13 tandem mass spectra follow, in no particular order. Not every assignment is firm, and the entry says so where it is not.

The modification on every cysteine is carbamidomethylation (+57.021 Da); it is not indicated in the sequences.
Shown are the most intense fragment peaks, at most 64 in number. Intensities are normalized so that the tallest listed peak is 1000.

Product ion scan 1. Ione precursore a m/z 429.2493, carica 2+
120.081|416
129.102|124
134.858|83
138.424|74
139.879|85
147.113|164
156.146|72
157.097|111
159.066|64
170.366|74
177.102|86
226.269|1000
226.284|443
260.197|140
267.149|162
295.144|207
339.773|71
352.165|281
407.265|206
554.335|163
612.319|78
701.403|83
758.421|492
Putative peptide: VGFFFLK - confident
Modified residues: none | Theoretical neutral mass: 856.4847 Da | Bonds covered: 6 of 6 | Protein match: DNA-directed RNA polymerase subunit beta'' (rpoC2, Q7PCJ6) | Order not shown by the fragments: none
Assigned peaks: 758.421 is y(6); 120.081 is immonium F; 352.165 is internal-GFF; 295.144 is internal-FF; 407.265 is y(3); 147.113 is y(1); 554.335 is y(4); 267.149 is internal-FF-CO; 260.197 is y(2); 129.102 is a(2); 157.097 is b(2); 701.403 is y(5)

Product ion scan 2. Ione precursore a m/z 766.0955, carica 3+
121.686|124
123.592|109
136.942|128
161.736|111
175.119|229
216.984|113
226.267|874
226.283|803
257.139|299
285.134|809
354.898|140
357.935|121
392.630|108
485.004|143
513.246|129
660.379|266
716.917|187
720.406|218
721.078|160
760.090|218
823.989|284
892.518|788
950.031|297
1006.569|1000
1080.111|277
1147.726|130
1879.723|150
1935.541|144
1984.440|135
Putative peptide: HFIDHLTIPSSRPGQPPLKR - probable
Modified residues: none | Theoretical neutral mass: 2295.2600 Da | Bonds covered: 8 of 19 | Protein match: isoleucine--tRNA ligase (CHLRE_16g651750v5, A8J9F3) | Order not shown by the fragments: L6-T7, P9-K19
Assigned peaks: 1006.569 is y(18)++; 285.134 is b(2); 892.518 is y(16)++; 257.139 is a(2); 950.031 is y(17)++; 823.989 is y(15)++; 1080.111 is y(19)++; 660.379 is y(12)++; 175.119 is y(1); 720.406 is y(19)+++; 760.090 is prec-H2O+++; 716.917 is y(13)++; 513.246 is b(4)

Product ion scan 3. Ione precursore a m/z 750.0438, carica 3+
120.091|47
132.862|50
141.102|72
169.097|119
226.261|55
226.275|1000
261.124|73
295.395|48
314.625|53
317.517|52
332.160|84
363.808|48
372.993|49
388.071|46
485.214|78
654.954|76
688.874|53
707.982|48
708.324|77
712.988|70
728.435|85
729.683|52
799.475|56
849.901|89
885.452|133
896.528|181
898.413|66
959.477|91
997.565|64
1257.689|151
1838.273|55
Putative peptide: APYFPYDHPYTPAGAVLAAAR - probable
Modified residues: none | Theoretical neutral mass: 2247.1113 Da | Bonds covered: 8 of 20 | Protein match: POPLD domain-containing protein (CHLRE_04g214690v5, A0A2K3DTS7) | Order not shown by the fragments: A1-P2, P5-H8, P9-Y10, G14-R21
Assigned peaks: 896.528 is y(10); 1257.689 is y(13); 885.452 is y(17)++; 169.097 is b(2); 728.435 is y(8); 332.160 is b(3); 141.102 is a(2); 997.565 is y(11); 799.475 is y(9); 688.874 is y(14)-H2O++

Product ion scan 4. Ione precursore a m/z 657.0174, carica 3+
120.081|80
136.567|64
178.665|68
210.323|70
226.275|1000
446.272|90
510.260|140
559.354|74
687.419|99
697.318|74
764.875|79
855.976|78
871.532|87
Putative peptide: NPQDIEAQTTALQIASLR - probable
Modified residues: none | Theoretical neutral mass: 1968.0276 Da | Bonds covered: 5 of 17 | Order not shown by the fragments: N1-E6, A7-T10, A11-L12, A15-R18
Assigned peaks: 687.419 is y(6); 446.272 is y(4); 871.532 is y(8); 697.318 is b(6); 559.354 is y(5)

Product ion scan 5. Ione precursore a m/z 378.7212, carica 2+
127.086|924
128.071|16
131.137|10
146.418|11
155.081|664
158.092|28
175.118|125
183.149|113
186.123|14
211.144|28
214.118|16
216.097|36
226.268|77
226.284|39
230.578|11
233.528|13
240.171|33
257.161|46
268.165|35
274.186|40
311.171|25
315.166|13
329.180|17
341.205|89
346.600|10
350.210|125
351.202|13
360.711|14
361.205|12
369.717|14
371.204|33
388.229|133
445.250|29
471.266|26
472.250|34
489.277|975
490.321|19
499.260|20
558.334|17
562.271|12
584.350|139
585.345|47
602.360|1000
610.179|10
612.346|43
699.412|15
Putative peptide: GPLTNVR - confident
Modified residues: none | Theoretical neutral mass: 755.4290 Da | Bonds covered: 6 of 6 | Protein match: ATP synthase subunit alpha (atpA, Q96550) | Order not shown by the fragments: none
Assigned peaks: 602.360 is y(5); 489.277 is y(4); 127.086 is a(2); 155.081 is b(2); 584.350 is y(5)-H2O; 388.229 is y(3); 175.118 is y(1); 350.210 is y(6)++; 183.149 is internal-PL-CO; 341.205 is y(6)-H2O++; 257.161 is y(2)-NH3; 274.186 is y(2); 216.097 is internal-TN; 268.165 is b(3); 472.250 is y(4)-NH3; 240.171 is a(3); 371.204 is y(3)-NH3; 211.144 is internal-PL; 158.092 is y(1)-NH3; 471.266 is y(4)-H2O; 311.171 is internal-LTN-H2O; 329.180 is internal-LTN; 214.118 is internal-NV; 699.412 is y(6); 369.717 is prec-H2O++; 186.123 is internal-NV-CO; 351.202 is b(4)-H2O; 315.166 is internal-TNV

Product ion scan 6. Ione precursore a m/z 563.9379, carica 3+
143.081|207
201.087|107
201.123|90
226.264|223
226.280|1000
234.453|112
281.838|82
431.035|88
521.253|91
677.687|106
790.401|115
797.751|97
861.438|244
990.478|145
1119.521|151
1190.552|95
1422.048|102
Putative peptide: AAEVEAEEAEETQKR - probable
Modified residues: none | Theoretical neutral mass: 1688.7853 Da | Bonds covered: 6 of 14 | Protein match: RRM domain-containing protein (CHLRE_17g707050v5, A0A2K3CPC0) | Order not shown by the fragments: E3-E5, E10-R15
Assigned peaks: 861.438 is y(7); 143.081 is b(2); 1119.521 is y(9); 990.478 is y(8); 790.401 is y(6); 1190.552 is y(10)

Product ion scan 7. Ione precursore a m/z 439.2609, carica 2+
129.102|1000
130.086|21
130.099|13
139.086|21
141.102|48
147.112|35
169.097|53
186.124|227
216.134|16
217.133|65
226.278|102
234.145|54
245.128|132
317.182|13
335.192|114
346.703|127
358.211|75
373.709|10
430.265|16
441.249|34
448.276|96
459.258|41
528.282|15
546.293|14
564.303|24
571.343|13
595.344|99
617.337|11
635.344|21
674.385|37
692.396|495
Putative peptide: GKPFLTSK - confident
Modified residues: none | Theoretical neutral mass: 876.5069 Da | Bonds covered: 6 of 7 | Protein match: tRNA-binding domain-containing protein (CHLRE_03g145967v5, A0A2K3DVD7) | Order not shown by the fragments: G1-K2
Assigned peaks: 129.102 is y(1)-H2O; 692.396 is y(6); 186.124 is b(2); 245.128 is internal-PF; 346.703 is y(6)++; 335.192 is y(3); 595.344 is y(5); 448.276 is y(4); 358.211 is internal-PFL; 217.133 is internal-PF-CO; 234.145 is y(2); 169.097 is b(2)-NH3; 459.258 is internal-PFLT; 674.385 is y(6)-H2O; 147.112 is y(1); 130.086 is y(1)-NH3; 430.265 is y(4)-H2O; 216.134 is y(2)-H2O; 546.293 is internal-PFLTS; 317.182 is y(3)-H2O

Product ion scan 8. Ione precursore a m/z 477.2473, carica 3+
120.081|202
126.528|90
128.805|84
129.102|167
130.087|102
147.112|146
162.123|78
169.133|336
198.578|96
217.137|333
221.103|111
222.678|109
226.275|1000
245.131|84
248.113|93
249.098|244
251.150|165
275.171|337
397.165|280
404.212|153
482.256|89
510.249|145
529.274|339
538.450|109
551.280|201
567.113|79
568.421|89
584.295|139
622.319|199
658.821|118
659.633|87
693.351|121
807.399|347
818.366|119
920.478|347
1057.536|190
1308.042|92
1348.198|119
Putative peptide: IMQHLNAAFEGAK - confident
Modified residues: none | Theoretical neutral mass: 1428.7184 Da | Bonds covered: 11 of 12 | Protein match: 2-oxoglutarate dehydrogenase, mitochondrial (CHLRE_12g537200v5, A0A2K3D581) | Order not shown by the fragments: G11-A12
Assigned peaks: 807.399 is y(8); 920.478 is y(9); 529.274 is y(10)++; 275.171 is y(3); 217.137 is a(2); 397.165 is internal-MQH; 120.081 is immonium F; 551.280 is y(5); 622.319 is y(6); 1057.536 is y(10); 129.102 is y(1)-H2O; 251.150 is internal-HL; 404.212 is y(4); 147.112 is y(1); 510.249 is b(4); 584.295 is y(11)-H2O++; 693.351 is y(7); 658.821 is y(12)++; 130.087 is y(1)-NH3; 482.256 is a(4); 245.131 is b(2)

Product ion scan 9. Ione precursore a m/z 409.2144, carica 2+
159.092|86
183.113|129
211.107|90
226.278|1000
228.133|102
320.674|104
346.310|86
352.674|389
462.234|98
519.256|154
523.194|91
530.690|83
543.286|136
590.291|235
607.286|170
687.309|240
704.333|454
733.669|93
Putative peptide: LNAGWEK - confident
Modified residues: none | Theoretical neutral mass: 816.4130 Da | Bonds covered: 4 of 6 | Protein match: methylmalonate-semialdehyde dehydrogenase (CoA acylating) (CHLRE_16g675650v5, A8J3L9) | Order not shown by the fragments: W5-K7
Assigned peaks: 704.333 is y(6); 352.674 is y(6)++; 687.309 is y(6)-NH3; 590.291 is y(5); 519.256 is y(4); 228.133 is b(2); 462.234 is y(3); 211.107 is b(2)-NH3; 159.092 is immonium W

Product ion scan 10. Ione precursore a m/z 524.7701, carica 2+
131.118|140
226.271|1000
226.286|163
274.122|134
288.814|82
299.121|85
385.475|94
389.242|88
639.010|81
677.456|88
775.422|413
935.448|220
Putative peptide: ICGTIDIEK - probable
Modified residues: only the fixed ones | Theoretical neutral mass: 1047.5270 Da | Bonds covered: 3 of 8 | Protein match: Mg-protoporphyrin IX chelatase (CHLRE_12g510800v5, A8IKQ6) | Order not shown by the fragments: G3-D6, I7-K9
Assigned peaks: 775.422 is y(7); 935.448 is y(8); 274.122 is b(2); 389.242 is y(3)

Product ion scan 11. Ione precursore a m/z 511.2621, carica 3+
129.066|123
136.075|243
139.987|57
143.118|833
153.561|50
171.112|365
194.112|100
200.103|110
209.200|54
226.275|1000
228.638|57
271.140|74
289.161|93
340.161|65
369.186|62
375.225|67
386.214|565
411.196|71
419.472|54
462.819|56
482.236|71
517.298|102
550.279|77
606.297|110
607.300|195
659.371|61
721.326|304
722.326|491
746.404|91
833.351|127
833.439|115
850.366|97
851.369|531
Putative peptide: AGAAASAAQSSAAAAVEK - probable
Modified residues: none | Theoretical neutral mass: 1530.7638 Da | Bonds covered: 8 of 17 | Protein match: SMP-LTD domain-containing protein (CHLRE_01g044600v5, A0A2K3E7M7) | Order not shown by the fragments: A1-G2, A5-Q9, V16-K18
Assigned peaks: 129.066 is b(2); 833.439 is y(9); 200.103 is b(3); 517.298 is y(5); 746.404 is y(8); 271.140 is b(4); 482.236 is b(7)-H2O; 411.196 is b(6)-H2O; 375.225 is y(3); 659.371 is y(7)

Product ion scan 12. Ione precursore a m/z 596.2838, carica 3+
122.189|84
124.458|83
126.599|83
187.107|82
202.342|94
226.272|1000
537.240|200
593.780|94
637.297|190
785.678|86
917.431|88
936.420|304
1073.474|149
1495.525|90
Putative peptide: EADVVSLHCNLDASTR - probable
Modified residues: only the fixed ones | Theoretical neutral mass: 1785.8316 Da | Bonds covered: 4 of 15 | Order not shown by the fragments: E1-V5, C9-R16
Assigned peaks: 936.420 is y(8); 537.240 is y(9)++; 637.297 is y(11)++; 1073.474 is y(9); 593.780 is y(10)++

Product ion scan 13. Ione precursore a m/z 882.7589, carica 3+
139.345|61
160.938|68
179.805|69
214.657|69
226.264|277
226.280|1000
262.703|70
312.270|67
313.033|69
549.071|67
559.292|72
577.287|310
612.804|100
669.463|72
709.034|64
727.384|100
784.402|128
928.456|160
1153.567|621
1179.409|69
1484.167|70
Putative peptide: DGTM(+15.99)LLEFATANAAAPGAGSGPAGNVNR - possible
Assigned peaks: 1153.567 is y(13); 577.287 is y(13)++; 928.456 is y(10); 784.402 is y(8); 612.804 is y(14)++; 727.384 is y(7); 559.292 is y(5)

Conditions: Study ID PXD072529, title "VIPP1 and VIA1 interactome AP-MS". The study covers Synechocystis sp. PCC 6803 and Chlamydomonas reinhardtii. Recorded for this sample: extract: co-immunoprecipitation eluate, in-gel trypsin digest. The proteins had been digested by trypsin. Peptide fragmentation: HCD.